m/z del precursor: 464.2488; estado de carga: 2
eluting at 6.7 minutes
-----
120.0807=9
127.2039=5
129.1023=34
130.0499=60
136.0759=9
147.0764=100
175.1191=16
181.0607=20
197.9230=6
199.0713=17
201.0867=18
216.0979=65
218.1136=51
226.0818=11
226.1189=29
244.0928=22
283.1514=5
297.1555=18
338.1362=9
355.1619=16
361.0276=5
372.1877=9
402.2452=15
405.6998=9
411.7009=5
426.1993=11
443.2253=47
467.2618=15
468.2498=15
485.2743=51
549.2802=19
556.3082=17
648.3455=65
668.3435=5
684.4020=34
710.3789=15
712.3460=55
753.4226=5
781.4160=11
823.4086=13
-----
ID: NEKLPQAQ [0.98]
PTMs: none; Chemical formula: C39H66N12O14; Theoretical neutral mass: 926.4821 Da; Error: +1.0 ppm; Explained intensity: 66%; Bond coverage: 5 of 7; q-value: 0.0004; Protein's organism: Stylophora pistillata; Precursor neutral mass: 926.483 Da; Termini: one end was not made by the enzyme; Residues whose order the peaks leave open: N1-E2, P5-Q6
Assignments:
- 130.0499: y1-NH3
- 147.0764: y1
- 201.0867: y2-NH3
- 216.0979: a2
- 218.1136: y2
- 226.0818: b2-H2O
- 226.1189: int. PQ
- 244.0928: b2
- 283.1514: b5-NH3²⁺
- 297.1555: int. PQA
- 355.1619: b3-NH3
- 372.1877: b3
- 426.1993: y4-NH3
- 443.2253: y4
- 467.2618: b4-H2O
- 468.2498: b4-NH3
- 485.2743: b4
- 556.3082: y5
- 684.4020: y6
- 710.3789: b6
- 753.4226: a7
- 781.4160: b7

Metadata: Proteolysis was carried out with trypsin. Ion dissociation was performed by HCD.